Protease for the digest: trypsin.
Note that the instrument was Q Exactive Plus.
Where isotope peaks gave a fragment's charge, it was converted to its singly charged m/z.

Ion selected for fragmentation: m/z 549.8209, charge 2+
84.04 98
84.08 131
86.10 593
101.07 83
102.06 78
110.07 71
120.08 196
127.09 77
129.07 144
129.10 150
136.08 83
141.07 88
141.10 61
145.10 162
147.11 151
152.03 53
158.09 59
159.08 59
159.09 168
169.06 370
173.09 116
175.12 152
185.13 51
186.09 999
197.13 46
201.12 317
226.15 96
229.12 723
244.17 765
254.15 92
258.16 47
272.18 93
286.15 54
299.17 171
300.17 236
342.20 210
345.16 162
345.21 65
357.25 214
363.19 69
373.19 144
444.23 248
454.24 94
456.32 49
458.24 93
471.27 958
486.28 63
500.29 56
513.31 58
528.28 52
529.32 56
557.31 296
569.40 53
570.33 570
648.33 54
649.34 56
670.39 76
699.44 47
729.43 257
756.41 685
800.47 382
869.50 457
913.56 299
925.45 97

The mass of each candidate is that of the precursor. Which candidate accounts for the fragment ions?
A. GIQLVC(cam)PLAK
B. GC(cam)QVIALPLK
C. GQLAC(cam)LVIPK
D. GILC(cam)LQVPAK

GQLAC(cam)LVIPK, choice C. Matched b and y ions stand at 3 for A, 2 for B, 10 for C and 3 for D.

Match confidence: firm, 99%
Peak labels:
- 186.09: b2
- 244.17: y2
- 86.10: immonium L/I
- 800.47: y7
- 169.06: b2-NH3
- 913.56: y8
- 729.43: y6
- 444.23: internal-AC(cam)LV
- 357.25: y3
- 299.17: b3
- 345.16: internal-LAC(cam)
- 147.11: y1
- 129.10: y1-H2O
- 373.19: internal-C(cam)LV
- 84.08: immonium K-NH3
- 84.04: immonium Q-NH3
- 226.15: y2-H2O
- 458.24: internal-LAC(cam)L
- 101.07: immonium Q
- 486.28: internal-C(cam)LVI
- 158.09: a2
- 569.40: y5
- 456.32: y4